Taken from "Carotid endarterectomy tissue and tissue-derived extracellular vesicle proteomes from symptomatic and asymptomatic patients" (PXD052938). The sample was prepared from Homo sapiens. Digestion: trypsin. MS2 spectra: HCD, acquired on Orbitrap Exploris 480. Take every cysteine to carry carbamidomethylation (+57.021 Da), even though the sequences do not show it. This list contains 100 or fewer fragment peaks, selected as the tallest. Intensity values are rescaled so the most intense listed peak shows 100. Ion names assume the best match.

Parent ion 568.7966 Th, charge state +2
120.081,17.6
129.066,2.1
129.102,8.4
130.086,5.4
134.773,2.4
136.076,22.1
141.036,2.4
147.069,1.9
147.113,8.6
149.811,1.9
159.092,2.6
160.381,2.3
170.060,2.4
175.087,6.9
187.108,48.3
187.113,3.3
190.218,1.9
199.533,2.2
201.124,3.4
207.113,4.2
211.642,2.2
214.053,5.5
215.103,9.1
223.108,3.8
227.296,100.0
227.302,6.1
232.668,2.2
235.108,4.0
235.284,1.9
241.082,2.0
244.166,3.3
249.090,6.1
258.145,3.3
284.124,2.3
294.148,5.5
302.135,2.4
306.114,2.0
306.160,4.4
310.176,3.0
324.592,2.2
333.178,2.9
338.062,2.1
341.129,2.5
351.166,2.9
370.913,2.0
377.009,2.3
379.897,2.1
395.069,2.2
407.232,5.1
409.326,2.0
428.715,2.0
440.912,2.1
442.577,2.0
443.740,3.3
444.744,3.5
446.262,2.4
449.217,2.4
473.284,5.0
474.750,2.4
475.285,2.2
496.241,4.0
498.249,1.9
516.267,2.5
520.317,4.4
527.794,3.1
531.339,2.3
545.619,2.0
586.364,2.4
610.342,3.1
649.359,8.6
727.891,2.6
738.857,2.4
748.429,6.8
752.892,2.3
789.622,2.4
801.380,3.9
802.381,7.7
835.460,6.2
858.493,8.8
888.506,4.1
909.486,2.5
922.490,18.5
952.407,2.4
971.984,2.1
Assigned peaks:
147.113	y(1) +K
294.148	y(2) +M[Oxidation]
407.232	y(3) +L
520.317	y(4) +L
649.359	y(5) +E
748.429	y(6) +V
835.460	y(7) +S
922.490	y(8) +S
215.103	b(2) +DV
302.135	b(3) +S
129.102	y(1)-H2O
130.086	y(1)-NH3
858.493	y(8)-CH4SO
284.124	b(3)-H2O
187.108	a(2)
Interpretation: DVSSVELLM[Oxidation]K
Chance of being right: 99%
Other contenders: none found
Mods: oxidation on M9
Formula: C48H85N11O18S
Calculated mass: 1135.5795 Da
Mass error: -0.7 ppm
Intensity explained: 31%
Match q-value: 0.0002
From protein: Spectrin beta chain, erythrocytic (SPTB, P11277)
Location: 1934-1943
Neutral mass: 1135.579 Da
Order not shown by the fragments: D1-V2